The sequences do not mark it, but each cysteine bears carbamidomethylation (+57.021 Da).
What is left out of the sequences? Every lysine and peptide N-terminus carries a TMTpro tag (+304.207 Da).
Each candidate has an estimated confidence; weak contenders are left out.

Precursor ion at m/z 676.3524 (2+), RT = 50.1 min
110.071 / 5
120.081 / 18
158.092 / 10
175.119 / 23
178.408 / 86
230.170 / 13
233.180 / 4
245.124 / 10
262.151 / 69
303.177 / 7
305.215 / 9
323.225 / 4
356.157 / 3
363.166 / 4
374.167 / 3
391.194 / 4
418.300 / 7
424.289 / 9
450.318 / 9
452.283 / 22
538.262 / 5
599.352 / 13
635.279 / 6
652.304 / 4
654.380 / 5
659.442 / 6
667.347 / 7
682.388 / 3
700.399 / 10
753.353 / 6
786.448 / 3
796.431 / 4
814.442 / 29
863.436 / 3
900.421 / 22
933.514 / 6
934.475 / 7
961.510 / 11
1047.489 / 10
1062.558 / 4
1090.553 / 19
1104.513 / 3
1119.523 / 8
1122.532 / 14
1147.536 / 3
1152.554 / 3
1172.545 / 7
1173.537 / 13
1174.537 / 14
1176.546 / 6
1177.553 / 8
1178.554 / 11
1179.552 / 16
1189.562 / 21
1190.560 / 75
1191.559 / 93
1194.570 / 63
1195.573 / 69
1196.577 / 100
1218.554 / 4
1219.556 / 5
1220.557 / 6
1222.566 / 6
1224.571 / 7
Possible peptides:
- FFTNFESR - 0.99
Matched intensity: 32%
Bond coverage: 7 of 7
Source protein: Pyridoxine-5'-phosphate oxidase (PNPO, Q9NVS9)
Species: Homo sapiens
Order not fixed by the main ion series: none
Explained peaks: y1 (175.119) | y2 (262.151) | y3 (391.194) | y4 (538.262) | y5 (652.304) | y6 (753.353) | y7 (900.421) | b1 (452.283) | b2 (599.352) | b3 (700.399) | b4 (814.442) | b5 (961.510) | b6 (1090.553) | y1-NH3 (158.092) | y2-NH3 (245.124) | y3-NH3 (374.167) | y5-NH3 (635.279) | b3-H2O (682.388) | b4-H2O (796.431) | a1 (424.289) | a4 (786.448) | a5 (933.514) | a6 (1062.558) | p-H2O²⁺ (667.347) | internal FTN (363.166) | imm(F) (120.081) | intact tag (305.215)

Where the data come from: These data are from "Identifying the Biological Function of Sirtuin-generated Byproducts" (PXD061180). This one is from Homo sapiens. The sample: strain: HCT116; material: cell lysate; extract: soluble fraction after 48-58 °C heat gradient; multiplexed treatments: water control, O-acetyl-ADP-ribose, ADP-ribose, nicotinamide, NAD, AMP (1 mM each). Enzyme used for proteolysis: trypsin. Fragment spectra were generated by HCD and measured on Orbitrap Fusion Lumos.